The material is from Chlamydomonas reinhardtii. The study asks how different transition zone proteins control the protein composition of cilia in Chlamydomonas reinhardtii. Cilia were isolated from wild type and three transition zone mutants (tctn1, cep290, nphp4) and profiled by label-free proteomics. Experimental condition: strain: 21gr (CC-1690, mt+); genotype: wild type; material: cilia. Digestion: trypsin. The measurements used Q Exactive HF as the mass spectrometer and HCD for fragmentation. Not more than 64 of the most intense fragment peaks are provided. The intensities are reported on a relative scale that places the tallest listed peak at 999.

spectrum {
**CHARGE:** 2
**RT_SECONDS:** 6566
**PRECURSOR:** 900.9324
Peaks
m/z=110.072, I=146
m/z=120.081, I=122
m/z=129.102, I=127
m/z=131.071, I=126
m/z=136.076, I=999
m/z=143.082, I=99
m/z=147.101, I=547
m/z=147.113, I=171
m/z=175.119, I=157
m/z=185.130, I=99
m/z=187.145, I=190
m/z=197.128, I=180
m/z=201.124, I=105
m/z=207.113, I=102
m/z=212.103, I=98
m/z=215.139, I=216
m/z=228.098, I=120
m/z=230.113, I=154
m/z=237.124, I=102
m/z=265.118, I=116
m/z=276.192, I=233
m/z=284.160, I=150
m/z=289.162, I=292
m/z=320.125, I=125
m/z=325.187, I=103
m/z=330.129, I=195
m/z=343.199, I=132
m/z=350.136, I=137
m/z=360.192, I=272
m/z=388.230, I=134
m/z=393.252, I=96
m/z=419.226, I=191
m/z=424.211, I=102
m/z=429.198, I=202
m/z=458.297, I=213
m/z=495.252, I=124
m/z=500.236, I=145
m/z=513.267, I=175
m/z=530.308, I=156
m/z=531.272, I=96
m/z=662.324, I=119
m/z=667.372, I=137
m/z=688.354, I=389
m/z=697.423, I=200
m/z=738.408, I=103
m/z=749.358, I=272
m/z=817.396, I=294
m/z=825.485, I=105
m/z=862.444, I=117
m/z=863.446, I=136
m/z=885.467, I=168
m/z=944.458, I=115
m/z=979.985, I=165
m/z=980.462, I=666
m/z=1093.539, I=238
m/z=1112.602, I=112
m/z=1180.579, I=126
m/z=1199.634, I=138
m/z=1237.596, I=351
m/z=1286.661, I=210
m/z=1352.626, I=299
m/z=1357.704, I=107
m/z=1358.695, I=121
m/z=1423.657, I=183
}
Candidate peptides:
1. LTYADGSLYEGGWVGGR, probability 99%
Mods: none | Molecular formula: C81H117N21O26 | Calculated mass: 1799.8479 Da | Precursor error: +1.3 ppm | Intensity explained: 45% | Bond coverage: 12 of 16 | Precursor neutral mass: 1799.850 Da | Stretches of unproven order: L1-T2, G11-W13
Identified fragments:
mz,ion
136.076,Y immonium
175.119,y1
187.145,a2
197.128,b2-H2O
201.124,int(SL)
215.139,b2
237.124,int(TY-CO)
265.118,int(TY)
289.162,y3
350.136,int(YAD)
360.192,b3-H2O
388.230,y4
688.354,y7
817.396,y8
980.462,y9
1093.539,y10
1180.579,y11
1237.596,y12
1352.626,y13
1423.657,y14